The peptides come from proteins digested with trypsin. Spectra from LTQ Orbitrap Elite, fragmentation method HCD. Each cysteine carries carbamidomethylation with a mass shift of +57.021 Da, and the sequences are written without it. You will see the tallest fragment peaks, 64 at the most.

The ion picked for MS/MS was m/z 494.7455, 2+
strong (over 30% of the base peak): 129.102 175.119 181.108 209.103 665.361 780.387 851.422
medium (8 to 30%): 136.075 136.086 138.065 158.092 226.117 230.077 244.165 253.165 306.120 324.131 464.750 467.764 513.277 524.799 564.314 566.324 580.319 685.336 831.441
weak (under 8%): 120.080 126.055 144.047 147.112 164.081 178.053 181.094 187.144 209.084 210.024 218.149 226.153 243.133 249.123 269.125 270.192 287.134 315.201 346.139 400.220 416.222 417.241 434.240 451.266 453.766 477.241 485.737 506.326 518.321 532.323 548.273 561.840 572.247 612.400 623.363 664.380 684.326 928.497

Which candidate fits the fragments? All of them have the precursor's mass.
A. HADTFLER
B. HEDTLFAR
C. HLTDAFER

A; HADTFLER.

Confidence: very strong
Peak assignments: 120.08 -> immonium F, 158.09 -> y(1)-NH3, 175.12 -> y(1), 181.11 -> a(2), 209.10 -> b(2), 243.13 -> internal LE, 249.12 -> internal TF, 287.13 -> y(2)-NH3, 306.12 -> b(3)-H2O, 324.13 -> b(3), 400.22 -> y(3)-NH3, 417.24 -> y(3), 485.74 -> prec-H2O 2+, 564.31 -> y(4), 572.25 -> b(5), 665.36 -> y(5), 685.34 -> b(6), 780.39 -> y(6), 851.42 -> y(7)